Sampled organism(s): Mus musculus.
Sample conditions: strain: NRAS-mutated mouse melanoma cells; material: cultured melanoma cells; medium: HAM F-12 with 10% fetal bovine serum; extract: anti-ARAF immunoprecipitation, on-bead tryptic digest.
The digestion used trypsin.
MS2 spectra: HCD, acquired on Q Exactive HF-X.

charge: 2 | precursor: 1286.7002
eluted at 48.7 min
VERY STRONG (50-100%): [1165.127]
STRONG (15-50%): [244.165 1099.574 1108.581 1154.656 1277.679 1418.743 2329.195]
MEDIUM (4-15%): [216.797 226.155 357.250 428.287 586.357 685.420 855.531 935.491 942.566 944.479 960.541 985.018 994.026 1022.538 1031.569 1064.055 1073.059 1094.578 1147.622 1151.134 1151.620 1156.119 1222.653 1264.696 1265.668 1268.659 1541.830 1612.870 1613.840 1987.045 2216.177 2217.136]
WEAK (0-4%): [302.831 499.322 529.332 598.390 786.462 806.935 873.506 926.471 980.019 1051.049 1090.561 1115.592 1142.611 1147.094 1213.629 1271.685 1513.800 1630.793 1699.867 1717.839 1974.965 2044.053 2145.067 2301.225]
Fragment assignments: 244.165 = y2 +PK, 357.250 = y3 +L, 428.287 = y4 +A, 529.332 = y5 +T, 586.357 = y6 +G, 685.420 = y7 +V, 786.462 = y8 +T, 873.506 = y9 +S, 960.541 = y10 +S, 1031.569 = y11 +A, 1418.743 = y15, 1717.839 = y18 +SPD, 1222.653 = y25++, 499.322 = b5, 598.390 = b6 +V, 855.531 = b8 +TR, 942.566 = b9 +S, 1154.656 = b11 +PD, 1541.830 = b15, 1612.870 = b16 +A, 806.935 = b16++, 1699.867 = b17 +S, 944.479 = b19++ +ST, 1987.045 = b20 +V, 994.026 = b20++, 2044.053 = b21 +G, 1022.538 = b21++, 1073.059 = b22++ +T, 2216.177 = b23 +A, 1108.581 = b23++, 2329.195 = b24 +L, 1165.127 = b24++, 1213.629 = b25++ +P, 226.155 = y2-H2O, 935.491 = b19-H2O++, 985.018 = b20-H2O++, 1064.055 = b22-H2O++, 1099.574 = b23-H2O++, 1156.119 = b24-H2O++, 2301.225 = a24, 1277.679 = precursor-H2O++
Putative peptide: KGLTVVTRSPDSSNVASSTVGTALPK
Confidence: confident
Molecular formula: C109H190N32O39; Bond coverage: 17 of 25; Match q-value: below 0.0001; Protein's organism: Mus musculus; Measured neutral mass: 2571.386 Da